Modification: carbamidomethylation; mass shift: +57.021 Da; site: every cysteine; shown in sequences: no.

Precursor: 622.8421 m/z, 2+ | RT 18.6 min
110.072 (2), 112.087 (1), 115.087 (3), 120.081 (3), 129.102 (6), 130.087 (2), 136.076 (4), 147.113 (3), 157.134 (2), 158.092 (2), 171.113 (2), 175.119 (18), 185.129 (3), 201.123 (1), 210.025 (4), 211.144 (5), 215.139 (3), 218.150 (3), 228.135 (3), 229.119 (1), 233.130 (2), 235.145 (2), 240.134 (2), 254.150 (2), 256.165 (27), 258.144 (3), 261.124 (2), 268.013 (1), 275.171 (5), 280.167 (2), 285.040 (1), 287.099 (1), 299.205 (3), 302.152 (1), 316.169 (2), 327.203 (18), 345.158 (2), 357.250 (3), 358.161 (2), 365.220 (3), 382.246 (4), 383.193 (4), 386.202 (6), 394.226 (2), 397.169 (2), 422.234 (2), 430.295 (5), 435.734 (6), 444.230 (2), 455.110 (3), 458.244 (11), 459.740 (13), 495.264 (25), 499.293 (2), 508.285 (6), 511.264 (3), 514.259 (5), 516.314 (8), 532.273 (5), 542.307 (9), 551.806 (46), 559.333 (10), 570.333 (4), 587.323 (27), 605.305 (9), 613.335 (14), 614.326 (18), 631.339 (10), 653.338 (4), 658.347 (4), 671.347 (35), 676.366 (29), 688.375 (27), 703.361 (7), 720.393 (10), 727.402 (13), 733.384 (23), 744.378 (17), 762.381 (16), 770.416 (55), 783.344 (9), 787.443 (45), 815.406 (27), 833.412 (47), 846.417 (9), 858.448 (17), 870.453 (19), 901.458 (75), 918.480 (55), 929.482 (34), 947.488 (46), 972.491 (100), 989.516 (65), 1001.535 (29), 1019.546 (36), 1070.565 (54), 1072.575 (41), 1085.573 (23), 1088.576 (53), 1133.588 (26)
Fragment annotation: 175.12 y1; 559.33 y4; 688.38 y5; 787.44 y6; 394.23 y6(2+); 918.48 y7; 459.74 y7(2+); 989.52 y8; 495.26 y8(2+); 551.81 y9(2+); 587.32 y10(2+); 256.17 b3; 327.20 b4; 458.24 b5; 815.41 b8; 1070.57 b10; 158.09 y1-17; 542.31 y4-17; 671.35 y5-17; 770.42 y6-17; 901.46 y7-17; 972.49 y8-17; 1085.57 y9-17; 115.09 a2; 299.21 a4; 614.33 p-17(2+); 157.13 internal-AL-28; 185.13 internal-AL; 201.12 internal-VE-28; 229.12 internal-VE; 302.15 internal-AMV; 316.17 internal-LAM; 358.16 internal-VEE; 514.26 internal-EEVR; 112.09 immonium R-17
Rank 1: AALAMVEEVRR (prob. 99%)
Modifications: none
Elemental formula: C52H93N17O16S
Precursor error: -0.8 ppm
Share of listed intensity explained: 55%
Cleavages seen: 9 of 10
Protein match: H(+)-exporting diphosphatase (PPAR00522_LOCUS9440, A0A6U0VPJ2)
Protein positions: 607-617
Measured neutral mass: 1243.670 Da

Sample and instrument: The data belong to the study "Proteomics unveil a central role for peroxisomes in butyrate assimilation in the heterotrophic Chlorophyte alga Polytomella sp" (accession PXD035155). Organism: Polytomella sp. SAG 198.80. Cleavage enzyme: trypsin. Measurements were performed with Q Exactive HF as the instrument.